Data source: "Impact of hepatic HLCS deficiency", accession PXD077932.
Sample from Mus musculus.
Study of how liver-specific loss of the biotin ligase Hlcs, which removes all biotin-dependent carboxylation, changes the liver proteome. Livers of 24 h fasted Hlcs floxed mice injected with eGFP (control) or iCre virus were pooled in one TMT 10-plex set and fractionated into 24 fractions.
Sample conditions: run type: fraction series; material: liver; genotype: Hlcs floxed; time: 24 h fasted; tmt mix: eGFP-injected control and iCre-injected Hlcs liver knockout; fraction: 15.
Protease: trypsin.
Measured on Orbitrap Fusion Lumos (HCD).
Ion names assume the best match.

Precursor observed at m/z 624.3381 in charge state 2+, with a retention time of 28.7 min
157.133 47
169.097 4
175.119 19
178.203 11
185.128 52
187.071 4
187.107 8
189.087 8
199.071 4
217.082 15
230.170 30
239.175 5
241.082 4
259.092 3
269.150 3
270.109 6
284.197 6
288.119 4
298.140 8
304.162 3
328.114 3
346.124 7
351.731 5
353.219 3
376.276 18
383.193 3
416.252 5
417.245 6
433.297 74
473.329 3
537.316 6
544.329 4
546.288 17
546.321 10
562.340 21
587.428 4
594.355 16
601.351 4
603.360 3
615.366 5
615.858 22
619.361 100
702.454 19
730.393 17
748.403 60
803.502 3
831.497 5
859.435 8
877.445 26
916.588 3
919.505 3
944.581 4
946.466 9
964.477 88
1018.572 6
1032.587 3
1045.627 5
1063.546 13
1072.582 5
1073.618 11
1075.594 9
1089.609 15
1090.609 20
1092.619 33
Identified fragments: 376.276 is y1 | 433.297 is y2 | 562.340 is y3 | 619.361 is y4 | 748.403 is y5 | 877.445 is y6 | 964.477 is y7 | 1063.546 is y8 | 185.128 is b2 | 284.197 is b3 | 544.329 is y3-H2O | 601.351 is y4-H2O | 730.393 is y5-H2O | 859.435 is y6-H2O | 946.466 is y7-H2O | 353.219 is b4-H2O | 157.133 is a2 | 169.097 is internal VS-H2O | 187.071 is internal EG | 187.107 is internal VS | 189.087 is internal SE-CO | 199.071 is internal SE-H2O | 217.082 is internal SE | 241.082 is internal EE-H2O | 259.092 is internal EE | 328.114 is internal SEE-H2O | 346.124 is internal SEE | 230.170 is cleaved tag
Putative peptide: ALVSEEGEGK(tmt) [very high, 99%]
Modifications: a TMT 6/10/11-plex tag on K10; Bonds covered: 8 of 9; Order not shown by the fragments: A1-L2